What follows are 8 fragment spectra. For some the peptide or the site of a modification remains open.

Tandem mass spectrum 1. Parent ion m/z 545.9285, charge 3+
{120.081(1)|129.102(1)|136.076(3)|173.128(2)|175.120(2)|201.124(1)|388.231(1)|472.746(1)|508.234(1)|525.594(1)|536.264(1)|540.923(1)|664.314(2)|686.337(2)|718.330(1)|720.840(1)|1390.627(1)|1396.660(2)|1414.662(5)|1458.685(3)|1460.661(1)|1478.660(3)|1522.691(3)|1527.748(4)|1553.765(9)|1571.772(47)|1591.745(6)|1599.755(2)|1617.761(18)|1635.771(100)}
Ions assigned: 175.12 y1 +R; 388.23 y4 +AAA; 508.23 y9 2+; 718.33 y13 2+; 1522.69 y14 +S; 201.12 b2 +LS; 1390.63 b13; 686.34 y13-CH4SO 2+; 1458.69 y14-CH4SO; 173.13 a2; 1635.77 prec; 136.08 immonium Y
Peptide: LSYLSGVTIM(ox)EAAAR with a calcium ion in place of two protons (+37.947 Da) (unlocalised) [40%]

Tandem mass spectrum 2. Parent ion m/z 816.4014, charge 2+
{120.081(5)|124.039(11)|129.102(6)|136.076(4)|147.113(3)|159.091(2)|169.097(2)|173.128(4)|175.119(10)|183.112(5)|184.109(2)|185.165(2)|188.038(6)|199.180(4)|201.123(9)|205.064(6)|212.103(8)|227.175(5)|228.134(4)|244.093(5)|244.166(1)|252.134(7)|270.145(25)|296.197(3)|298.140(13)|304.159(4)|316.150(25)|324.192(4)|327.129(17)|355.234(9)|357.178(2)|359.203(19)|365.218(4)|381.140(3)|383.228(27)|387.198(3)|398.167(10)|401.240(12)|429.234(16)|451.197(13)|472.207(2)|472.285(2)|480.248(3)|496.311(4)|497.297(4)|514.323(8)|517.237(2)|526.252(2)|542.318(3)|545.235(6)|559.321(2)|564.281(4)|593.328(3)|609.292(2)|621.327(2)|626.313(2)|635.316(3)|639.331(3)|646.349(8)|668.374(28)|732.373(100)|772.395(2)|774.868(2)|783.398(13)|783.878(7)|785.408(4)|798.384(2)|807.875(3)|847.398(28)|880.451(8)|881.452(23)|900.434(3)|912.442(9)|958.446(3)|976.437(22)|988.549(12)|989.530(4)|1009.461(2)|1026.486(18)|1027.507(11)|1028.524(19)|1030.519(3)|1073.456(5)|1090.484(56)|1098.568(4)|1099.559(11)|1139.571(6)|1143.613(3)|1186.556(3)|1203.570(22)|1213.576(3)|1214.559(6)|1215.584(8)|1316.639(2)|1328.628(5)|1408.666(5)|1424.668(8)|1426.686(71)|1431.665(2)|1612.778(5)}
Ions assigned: 175.12 y1 +R; 304.16 y2 +E; 451.20 y3 +M(ox); 564.28 y4 +I; 635.32 y5 +A; 732.37 y6 +P; 847.40 y7 +D; 976.44 y8 +E; 1090.48 y9 +N; 1203.57 y10 +L; 1316.64 y11 +L; 1431.67 y12 +S(fo); 201.12 b2 +LS; 316.15 b3 +S(fo); 429.23 b4 +L; 542.32 b5 +L; 785.41 b7 +NE; 900.43 b8 +D; 1328.63 b12; 387.20 y3-CH4SO; 668.37 y6-CH4SO; 783.40 y7-CH4SO; 912.44 y8-CH4SO; 958.45 y8-H2O; 1026.49 y9-CH4SO; 1073.46 y9-NH3; 1139.57 y10-CH4SO; 1186.56 y10-NH3; 183.11 b2-H2O; 298.14 b3-H2O; 639.33 b6-NH3; 173.13 a2; 401.24 a4; 514.32 a5; 807.88 prec-NH3 2+; 357.18 LNE internal; 472.21 LNED internal
Peptide: LSS(fo)LLNEDPAIM(ox)ER [90%]

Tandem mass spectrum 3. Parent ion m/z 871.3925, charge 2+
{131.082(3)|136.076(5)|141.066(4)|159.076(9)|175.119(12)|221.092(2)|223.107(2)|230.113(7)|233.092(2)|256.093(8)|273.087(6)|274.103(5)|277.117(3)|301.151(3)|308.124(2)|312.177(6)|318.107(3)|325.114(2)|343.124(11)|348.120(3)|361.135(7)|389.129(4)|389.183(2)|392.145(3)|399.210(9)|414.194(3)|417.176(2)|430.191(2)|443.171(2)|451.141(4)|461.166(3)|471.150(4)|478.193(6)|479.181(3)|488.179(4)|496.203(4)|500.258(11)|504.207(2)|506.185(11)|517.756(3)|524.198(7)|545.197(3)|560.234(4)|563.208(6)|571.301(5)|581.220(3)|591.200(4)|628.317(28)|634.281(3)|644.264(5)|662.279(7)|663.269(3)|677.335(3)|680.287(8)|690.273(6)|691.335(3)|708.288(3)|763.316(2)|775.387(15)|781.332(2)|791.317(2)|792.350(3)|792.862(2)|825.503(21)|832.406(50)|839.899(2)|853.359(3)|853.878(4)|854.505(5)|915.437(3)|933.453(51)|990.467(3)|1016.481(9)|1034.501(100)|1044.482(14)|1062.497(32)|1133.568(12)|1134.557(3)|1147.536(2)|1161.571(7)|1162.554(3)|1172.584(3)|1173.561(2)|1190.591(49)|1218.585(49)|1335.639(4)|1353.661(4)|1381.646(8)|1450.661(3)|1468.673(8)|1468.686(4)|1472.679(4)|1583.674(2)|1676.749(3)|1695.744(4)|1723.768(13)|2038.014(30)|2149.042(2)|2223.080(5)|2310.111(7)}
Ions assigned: 175.12 y1 +R; 312.18 y2 +H; 399.21 y3 +S; 500.26 y4 +T; 571.30 y5 +A; 628.32 y6 +G; 775.39 y7 +F; 832.41 y8 +G; 933.45 y9 +T; 1062.50 y10 +T(fo); 1161.57 y11 +V; 1218.59 y12 +G; 1381.65 y13 +Y; 691.34 y13 2+; 1468.69 y14 +S; 792.35 y15 2+ +D; 159.08 b2 +GT; 274.10 b3 +D; 361.14 b4 +S; 524.20 b5 +Y; 581.22 b6 +G; 680.29 b7 +V; 915.44 y9-H2O; 1044.48 y10-H2O; 1450.66 y14-H2O; 141.07 b2-H2O; 256.09 b3-H2O; 343.12 b4-H2O; 506.19 b5-H2O; 563.21 b6-H2O; 662.28 b7-H2O; 791.32 b8-H2O; 131.08 a2; 496.20 a5; 221.09 YG internal; 230.11 GAT internal; 308.12 SYG internal; 136.08 immonium Y
Peptide: GTDSYGVT(fo)TGFGATSHR [85%]

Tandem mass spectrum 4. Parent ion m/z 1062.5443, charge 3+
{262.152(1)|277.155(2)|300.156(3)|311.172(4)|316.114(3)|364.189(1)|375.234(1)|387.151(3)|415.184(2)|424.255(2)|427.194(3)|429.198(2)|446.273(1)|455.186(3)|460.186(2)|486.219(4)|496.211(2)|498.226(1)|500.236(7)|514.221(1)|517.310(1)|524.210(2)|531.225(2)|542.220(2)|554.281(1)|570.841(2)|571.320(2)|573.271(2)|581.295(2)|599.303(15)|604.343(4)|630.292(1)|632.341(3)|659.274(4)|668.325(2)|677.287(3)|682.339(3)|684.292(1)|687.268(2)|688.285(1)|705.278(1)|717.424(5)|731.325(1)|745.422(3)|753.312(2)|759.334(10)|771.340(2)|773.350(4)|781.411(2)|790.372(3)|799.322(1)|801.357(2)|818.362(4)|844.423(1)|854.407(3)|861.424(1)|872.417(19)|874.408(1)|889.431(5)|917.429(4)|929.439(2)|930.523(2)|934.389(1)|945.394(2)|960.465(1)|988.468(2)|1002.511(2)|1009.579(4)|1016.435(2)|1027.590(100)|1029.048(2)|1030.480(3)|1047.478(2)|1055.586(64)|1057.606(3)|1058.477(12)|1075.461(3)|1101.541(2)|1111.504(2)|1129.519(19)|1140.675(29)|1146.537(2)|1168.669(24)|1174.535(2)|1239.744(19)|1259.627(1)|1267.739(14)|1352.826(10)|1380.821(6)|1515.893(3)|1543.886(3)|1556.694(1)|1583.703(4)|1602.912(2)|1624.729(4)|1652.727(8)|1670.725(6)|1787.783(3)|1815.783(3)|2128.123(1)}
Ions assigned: 262.15 y2 +SR; 375.23 y3 +I; 446.27 y4 +A; 517.31 y5 +A; 604.34 y6 +S; 717.42 y7 +L; 1027.59 y10 +PNV; 1140.68 y11 +I; 570.84 y11 2+; 1239.74 y12 +V; 1352.83 y13 +L; 1515.89 y14 +Y; 1602.91 y15 +S; 1029.05 y19 2+; 2128.12 y20 +A; 300.16 b3 +LAD; 429.20 b4 +E; 500.24 b5 +A; 599.30 b6 +V; 759.33 b7 +C(cam); 872.42 b8 +I; 929.44 b9 +G; 1058.48 b10 +E; 1129.52 b11 +A; 1583.70 b15; 1670.73 b16 +S; 1009.58 y10-H2O; 581.30 b6-H2O; 854.41 b8-H2O; 1111.50 b11-H2O; 1652.73 b16-H2O; 1815.78 b17-H2O; 844.42 a8; 277.16 YL internal; 311.17 PNV internal; 316.11 ADE internal; 364.19 SYL internal; 387.15 ADEA internal; 415.18 DEAV internal; 424.26 VIPN internal; 455.19 PS(fo)NQ internal; 460.19 EAVC(cam) internal; 542.22 PS(fo)NQS internal
Peptide: LADEAVC(cam)IGEAPS(fo)NQSYLVIPNVLSAAISR [80%]

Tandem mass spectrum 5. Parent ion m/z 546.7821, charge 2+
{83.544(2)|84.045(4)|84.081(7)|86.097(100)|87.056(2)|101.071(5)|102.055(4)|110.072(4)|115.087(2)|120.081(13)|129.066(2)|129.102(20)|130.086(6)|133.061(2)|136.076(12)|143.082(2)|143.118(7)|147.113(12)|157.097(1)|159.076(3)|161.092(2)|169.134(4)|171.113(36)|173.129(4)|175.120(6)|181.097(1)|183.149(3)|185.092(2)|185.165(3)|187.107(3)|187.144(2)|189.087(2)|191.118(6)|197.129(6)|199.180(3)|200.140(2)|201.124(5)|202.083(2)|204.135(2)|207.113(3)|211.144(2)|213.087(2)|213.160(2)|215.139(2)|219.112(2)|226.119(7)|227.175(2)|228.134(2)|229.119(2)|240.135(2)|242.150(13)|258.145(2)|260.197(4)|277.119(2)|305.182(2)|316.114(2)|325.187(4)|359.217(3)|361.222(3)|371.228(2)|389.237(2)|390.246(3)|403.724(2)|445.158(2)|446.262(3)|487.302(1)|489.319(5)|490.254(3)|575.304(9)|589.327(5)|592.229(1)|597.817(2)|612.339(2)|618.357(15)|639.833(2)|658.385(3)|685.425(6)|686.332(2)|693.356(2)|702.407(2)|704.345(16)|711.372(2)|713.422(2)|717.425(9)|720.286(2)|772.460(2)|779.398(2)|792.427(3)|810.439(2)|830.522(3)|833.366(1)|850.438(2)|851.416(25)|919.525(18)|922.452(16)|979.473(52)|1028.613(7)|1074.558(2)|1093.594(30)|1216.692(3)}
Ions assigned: 147.11 y1 +K; 260.20 y2 +L; 389.24 y3 +E; 575.30 y4 +E(cam); 704.35 y5 +E; 851.42 y6 +F; 922.45 y7 +A; 979.47 y8 +G; 171.11 b2 +IG; 242.15 b3 +A; 833.37 b7; 129.10 y1-H2O; 130.09 y1-NH3; 371.23 y3-H2O; 686.33 y5-H2O; 143.12 a2; 101.07 GA-CO internal; 129.07 GA internal; 191.12 AF-CO internal; 219.11 AF internal; 277.12 FE internal; 316.11 EE(cam) internal; 445.16 EE(cam)E internal; 592.23 FEE(cam)E internal; 84.05 immonium E-H2O; 84.08 immonium K-NH3; 86.10 immonium L/I; 102.06 immonium E; 120.08 immonium F
Peptide: IGAFEE(cam)ELK [60%] / IGAFEEE(cam)LK [10%]
These differ only in where the modification sits.

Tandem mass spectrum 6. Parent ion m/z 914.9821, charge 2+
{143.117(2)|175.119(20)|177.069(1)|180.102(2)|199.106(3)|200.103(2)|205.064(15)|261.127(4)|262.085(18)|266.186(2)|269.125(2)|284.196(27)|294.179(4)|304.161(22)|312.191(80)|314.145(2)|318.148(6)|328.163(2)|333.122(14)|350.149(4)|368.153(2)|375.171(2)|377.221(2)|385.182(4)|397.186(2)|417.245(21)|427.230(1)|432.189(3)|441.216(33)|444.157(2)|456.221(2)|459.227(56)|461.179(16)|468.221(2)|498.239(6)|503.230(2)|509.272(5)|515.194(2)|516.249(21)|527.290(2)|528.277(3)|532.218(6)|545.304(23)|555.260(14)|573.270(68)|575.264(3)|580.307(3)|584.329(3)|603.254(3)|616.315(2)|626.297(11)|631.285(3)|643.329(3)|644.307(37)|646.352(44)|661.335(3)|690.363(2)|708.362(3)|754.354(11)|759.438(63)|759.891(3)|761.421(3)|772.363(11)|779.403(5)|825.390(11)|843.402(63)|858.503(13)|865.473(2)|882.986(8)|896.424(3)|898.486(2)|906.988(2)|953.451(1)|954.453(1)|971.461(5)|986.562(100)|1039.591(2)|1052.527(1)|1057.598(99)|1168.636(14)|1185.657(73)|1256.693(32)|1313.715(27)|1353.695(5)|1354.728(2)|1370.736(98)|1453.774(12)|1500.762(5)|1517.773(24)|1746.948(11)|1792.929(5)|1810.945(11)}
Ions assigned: 175.12 y1 +R; 304.16 y2 +E; 417.25 y3 +I; 545.30 y4 +Q; 646.35 y5 +T; 759.44 y6 +L; 858.50 y7 +V; 986.56 y9 +AG; 1057.60 y10 +A; 1185.66 y11 +Q; 1256.69 y12 +A; 1313.72 y13 +G; 1370.74 y14 +G; 1517.77 y15 +M(ox); 199.11 b2 +(fo)-IG; 312.19 b3 +I; 459.23 b4 +M(ox); 516.25 b5 +G; 573.27 b6 +G; 644.31 b7 +A; 772.36 b8 +Q; 843.40 b9 +A; 971.46 b11 +AG; 527.29 y4-H2O; 528.28 y4-NH3; 1039.59 y10-H2O; 1168.64 y11-NH3; 584.33 y11-H2O 2+; 1453.77 y15-CH4SO; 294.18 b3-H2O; 441.22 b4-H2O; 498.24 b5-H2O; 509.27 b6-CH4SO; 555.26 b6-H2O; 580.31 b7-CH4SO; 626.30 b7-H2O; 708.36 b8-CH4SO; 754.35 b8-H2O; 779.40 b9-CH4SO; 825.39 b9-H2O; 896.42 b10-H2O; 953.45 b11-H2O; 1052.53 b12-H2O; 284.20 a3; 616.32 a7; 882.99 prec-CH4SO 2+; 177.07 M(ox)G-CO internal; 200.10 AQ internal; 205.06 M(ox)G internal; 261.13 IM(ox) internal; 262.09 M(ox)GG internal; 314.15 GGAQ internal; 318.15 GIM(ox) internal; 328.16 GAQA internal; 333.12 M(ox)GGA internal; 375.17 GIM(ox)G internal; 954.45 b11-H2O 13C
Peptide: (fo)-IGIM(ox)GGAQAAGVLTQIER [80%]

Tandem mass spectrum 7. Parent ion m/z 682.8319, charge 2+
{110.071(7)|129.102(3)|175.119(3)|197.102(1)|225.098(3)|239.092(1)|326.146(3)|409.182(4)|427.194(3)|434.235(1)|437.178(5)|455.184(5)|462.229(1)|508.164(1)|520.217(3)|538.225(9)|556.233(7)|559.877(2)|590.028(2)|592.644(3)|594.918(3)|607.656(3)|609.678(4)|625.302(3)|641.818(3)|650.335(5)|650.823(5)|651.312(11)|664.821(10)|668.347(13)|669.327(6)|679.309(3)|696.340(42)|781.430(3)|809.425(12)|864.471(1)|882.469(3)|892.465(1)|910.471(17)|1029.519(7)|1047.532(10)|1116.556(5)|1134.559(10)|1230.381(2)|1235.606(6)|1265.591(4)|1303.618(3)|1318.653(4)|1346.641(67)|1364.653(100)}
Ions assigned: 175.12 y1 +R; 462.23 y4 +S(fo)AT; 696.34 y6 +PH; 809.43 y7 +L; 910.47 y8 +T; 1047.53 y9 +H; 1134.56 y10 +S; 1235.61 y11 +T; 455.18 b4; 556.23 b5 +T; 679.31 y6-NH3; 892.47 y8-H2O; 1029.52 y9-H2O; 1116.56 y10-H2O; 437.18 b4-H2O; 538.23 b5-H2O; 651.31 b6-H2O; 427.19 a4; 1364.65 prec; 326.15 TSH internal; 110.07 immonium H
Peptide: ETSHTLPHS(fo)ATR [55%] / ETSHTLPHSAT(fo)R [30%]
These differ only in where the modification sits.

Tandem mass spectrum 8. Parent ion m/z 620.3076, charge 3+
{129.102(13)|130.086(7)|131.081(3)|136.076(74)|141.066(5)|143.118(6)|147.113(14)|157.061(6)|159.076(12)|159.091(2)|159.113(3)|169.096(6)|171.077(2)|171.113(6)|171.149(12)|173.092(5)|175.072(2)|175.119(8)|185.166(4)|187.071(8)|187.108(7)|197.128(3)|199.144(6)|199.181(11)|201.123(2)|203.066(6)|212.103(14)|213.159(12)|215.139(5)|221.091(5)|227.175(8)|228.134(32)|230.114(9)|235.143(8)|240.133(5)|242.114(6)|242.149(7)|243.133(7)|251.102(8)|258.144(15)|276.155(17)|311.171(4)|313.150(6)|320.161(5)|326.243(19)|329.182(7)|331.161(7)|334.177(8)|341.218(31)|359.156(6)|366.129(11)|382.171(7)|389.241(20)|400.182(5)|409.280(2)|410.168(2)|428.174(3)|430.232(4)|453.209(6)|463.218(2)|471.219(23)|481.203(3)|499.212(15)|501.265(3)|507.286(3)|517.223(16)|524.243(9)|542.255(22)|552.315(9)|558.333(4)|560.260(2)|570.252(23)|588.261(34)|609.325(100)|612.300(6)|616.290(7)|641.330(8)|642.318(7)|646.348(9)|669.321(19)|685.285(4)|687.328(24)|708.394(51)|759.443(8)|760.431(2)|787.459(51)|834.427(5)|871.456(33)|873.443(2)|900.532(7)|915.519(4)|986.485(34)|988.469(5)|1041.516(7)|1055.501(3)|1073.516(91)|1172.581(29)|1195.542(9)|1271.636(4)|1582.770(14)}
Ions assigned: 147.11 y1 +K; 276.16 y2 +E; 389.24 y3 +L; 609.33 y5 +GY; 708.39 y6 +V; 871.46 y7 +Y; 986.49 y8 +D; 1073.52 y9 +S; 1172.58 y10 +V; 1271.64 y11 +V; 159.08 b2 +AS; 230.11 b3 +A; 331.16 b4 +T; 517.22 b6 +S(fo)A; 588.26 b7 +A; 687.33 b8 +V; 873.44 b10 +VS; 988.47 b11 +D; 129.10 y1-H2O; 130.09 y1-NH3; 258.14 y2-H2O; 1055.50 y9-H2O; 141.07 b2-H2O; 212.10 b3-H2O; 313.15 b4-H2O; 428.17 b5-H2O; 499.21 b6-H2O; 570.25 b7-H2O; 669.32 b8-H2O; 131.08 a2; 143.12 AV-CO internal; 159.11 VS-CO internal; 169.10 VS-H2O internal; 171.11 AV internal; 171.15 VV-CO internal; 173.09 AT internal; 175.07 SD-CO internal; 187.07 S(fo)A internal; 187.11 VS internal; 199.14 VV internal; 203.07 SD internal; 215.14 LE-CO internal; 221.09 GY internal; 242.15 AAV internal; 243.13 LE internal; 320.16 YVG internal; 334.18 GYL internal; 341.22 AAVV internal; 359.16 ATS(fo)A internal; 366.13 SDY internal; 463.22 GYLE internal; 136.08 immonium Y
Peptide: ASATS(fo)AAVVSDYVGYLEK [80%]

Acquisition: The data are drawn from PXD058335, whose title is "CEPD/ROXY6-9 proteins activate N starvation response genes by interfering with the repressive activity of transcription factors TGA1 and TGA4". Material from Arabidopsis thaliana was analysed. The proteins underwent trypsin digestion. The data come from Q Exactive HF. Note that fragments of known charge are reported as if singly charged.